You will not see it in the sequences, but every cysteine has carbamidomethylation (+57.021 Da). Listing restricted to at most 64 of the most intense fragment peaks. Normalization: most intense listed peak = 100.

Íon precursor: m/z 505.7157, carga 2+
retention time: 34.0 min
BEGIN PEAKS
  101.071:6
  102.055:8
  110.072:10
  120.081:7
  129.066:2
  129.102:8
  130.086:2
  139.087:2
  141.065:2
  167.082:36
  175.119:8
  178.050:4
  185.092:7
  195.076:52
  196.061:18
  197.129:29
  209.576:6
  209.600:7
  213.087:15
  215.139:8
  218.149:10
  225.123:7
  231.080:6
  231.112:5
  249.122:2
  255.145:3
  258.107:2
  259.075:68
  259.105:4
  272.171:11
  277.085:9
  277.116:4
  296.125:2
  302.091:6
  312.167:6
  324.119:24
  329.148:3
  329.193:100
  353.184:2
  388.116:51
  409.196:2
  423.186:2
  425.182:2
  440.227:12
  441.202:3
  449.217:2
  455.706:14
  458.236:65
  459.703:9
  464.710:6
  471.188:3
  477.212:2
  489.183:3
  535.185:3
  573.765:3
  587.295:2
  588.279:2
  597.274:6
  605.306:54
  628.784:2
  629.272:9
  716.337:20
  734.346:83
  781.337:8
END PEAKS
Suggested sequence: EM[Oxidation]EFEGPR - very strong
PTMs: oxidation on M2 | Formula: C42H63N11O16S | Monoisotopic mass: 1009.4175 Da | Precursor mass error: -0.6 ppm | Bond coverage: 6 of 7 | Precursor neutral mass: 1009.417 Da | Stretches of unproven order: E1-M2
Fragment annotation: a1 at 102.06, imm(F) at 120.08, y1 at 175.12, b2-CH4SO at 213.09, int(EF-CO) at 249.12, y2-NH3 at 255.15, b2-H2O at 259.08, y2 at 272.17, b2 at 277.09, int(EF) at 277.12, y3-NH3 at 312.17, y3 at 329.19, b3-H2O at 388.12, y4-H2O at 440.23, y4 at 458.24, b4-H2O at 535.19, y5-H2O at 587.30, y5-NH3 at 588.28, y5 at 605.31, y6-H2O at 716.34, y6 at 734.35

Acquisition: Organism of origin: Arabidopsis thaliana. Sample conditions: strain: Columbia-0; genotype: wild type. Proteolytic enzyme: trypsin. Instrument used: Q Exactive HF. Fragmentation used: HCD.